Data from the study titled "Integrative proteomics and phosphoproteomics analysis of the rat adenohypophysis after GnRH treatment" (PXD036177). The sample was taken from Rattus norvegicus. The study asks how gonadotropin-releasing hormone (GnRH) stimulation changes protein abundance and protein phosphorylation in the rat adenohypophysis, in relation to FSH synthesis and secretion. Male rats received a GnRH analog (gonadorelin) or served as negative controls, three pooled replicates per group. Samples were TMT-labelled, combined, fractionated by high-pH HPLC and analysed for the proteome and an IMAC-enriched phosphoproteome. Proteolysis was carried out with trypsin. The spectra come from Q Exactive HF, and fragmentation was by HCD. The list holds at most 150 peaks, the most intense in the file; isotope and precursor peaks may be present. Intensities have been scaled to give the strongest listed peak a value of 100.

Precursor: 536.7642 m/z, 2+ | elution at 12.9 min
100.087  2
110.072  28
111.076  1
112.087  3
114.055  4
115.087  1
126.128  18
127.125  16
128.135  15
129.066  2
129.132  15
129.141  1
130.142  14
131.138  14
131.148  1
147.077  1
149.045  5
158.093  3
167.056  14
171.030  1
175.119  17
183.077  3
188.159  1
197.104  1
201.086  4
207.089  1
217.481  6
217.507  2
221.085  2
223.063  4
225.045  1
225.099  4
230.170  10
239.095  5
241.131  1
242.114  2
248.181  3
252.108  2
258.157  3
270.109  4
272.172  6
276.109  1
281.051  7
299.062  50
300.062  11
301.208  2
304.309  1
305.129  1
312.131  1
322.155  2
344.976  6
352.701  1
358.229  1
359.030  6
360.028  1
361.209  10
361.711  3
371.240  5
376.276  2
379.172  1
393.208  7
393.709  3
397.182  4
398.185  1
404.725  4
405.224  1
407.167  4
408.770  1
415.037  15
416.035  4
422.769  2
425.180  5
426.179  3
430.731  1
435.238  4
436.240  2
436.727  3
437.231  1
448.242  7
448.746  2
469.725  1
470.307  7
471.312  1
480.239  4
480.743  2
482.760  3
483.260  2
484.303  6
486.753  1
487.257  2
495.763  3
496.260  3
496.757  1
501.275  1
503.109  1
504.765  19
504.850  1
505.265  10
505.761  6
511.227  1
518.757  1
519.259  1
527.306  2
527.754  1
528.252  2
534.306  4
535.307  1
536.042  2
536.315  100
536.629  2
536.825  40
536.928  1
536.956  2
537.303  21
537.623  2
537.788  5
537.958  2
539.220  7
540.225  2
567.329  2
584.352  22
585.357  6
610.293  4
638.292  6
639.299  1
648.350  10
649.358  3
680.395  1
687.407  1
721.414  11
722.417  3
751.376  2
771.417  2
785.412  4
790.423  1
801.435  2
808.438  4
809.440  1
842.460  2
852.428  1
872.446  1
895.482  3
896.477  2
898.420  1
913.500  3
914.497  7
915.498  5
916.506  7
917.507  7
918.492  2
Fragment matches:
| m/z | ion |
|---|---|
| 175.119 | y1 |
| 322.155 | y2 |
| 435.238 | y3 |
| 534.306 | y4 |
| 648.350 | y5 |
| 785.412 | y6 |
| 393.208 | y6^2 |
| 872.446 | y7 |
| 436.727 | y7^2 |
| 480.239 | y8^2 |
| 114.055 | b1 |
| 201.086 | b2 |
| 425.180 | b4 |
| 539.220 | b5 |
| 638.292 | b6 |
| 751.376 | b7 |
| 898.420 | b8 |
| 158.093 | y1-NH3 |
| 258.157 | y2-CH4SO |
| 305.129 | y2-NH3 |
| 371.240 | y3-CH4SO |
| 470.307 | y4-CH4SO |
| 584.352 | y5-CH4SO |
| 721.414 | y6-CH4SO |
| 361.209 | y6-CH4SO^2 |
| 808.438 | y7-CH4SO |
| 404.725 | y7-CH4SO^2 |
| 448.242 | y8-CH4SO^2 |
| 183.077 | b2-H2O |
| 270.109 | b3-H2O |
| 407.167 | b4-H2O |
| 397.182 | a4 |
| 511.227 | a5 |
| 610.293 | a6 |
| 504.765 | parent-CH4SO^2 |
| 527.754 | parent-H2O^2 |
| 528.252 | parent-NH3^2 |
| 312.131 | internal-SSH |
| 110.072 | imm(H) |
| 112.087 | imm(R-NH3) |
| 126.128 | reporter ion |
| 127.125 | reporter ion |
| 128.135 | reporter ion |
| 129.132 | reporter ion |
| 129.141 | reporter ion |
| 130.142 | reporter ion |
| 131.138 | reporter ion |
| 131.148 | reporter ion |
| 111.076 | imm(H) iso1 |
| 361.711 | y6-CH4SO^2 iso1 |
| 393.709 | y6^2 iso1 |
| 398.185 | a4 iso1 |
| 405.224 | y7-CH4SO^2 iso1 |
| 426.179 | b4 iso1 |
| 436.240 | y3 iso1 |
| 437.231 | y7^2 iso1 |
| 448.746 | y8-CH4SO^2 iso1 |
| 471.312 | y4-CH4SO iso1 |
| 480.743 | y8^2 iso1 |
| 505.265 | parent-CH4SO^2 iso1 |
| 535.307 | y4 iso1 |
| 540.225 | b5 iso1 |
| 585.357 | y5-CH4SO iso1 |
| 639.299 | b6 iso1 |
| 649.358 | y5 iso1 |
| 722.417 | y6-CH4SO iso1 |
| 809.440 | y7-CH4SO iso1 |
Leading candidate: (+42.01)-ASSHNVLM(+15.99)R
Estimated probability: 99%
Modified residues: acetylation on the N-terminus and oxidation on M8
Elemental formula: C43H73N15O15S
Calculated monoisotopic mass: 1071.5131 Da
Explained intensity: 46%
Observed mass: 1071.514 Da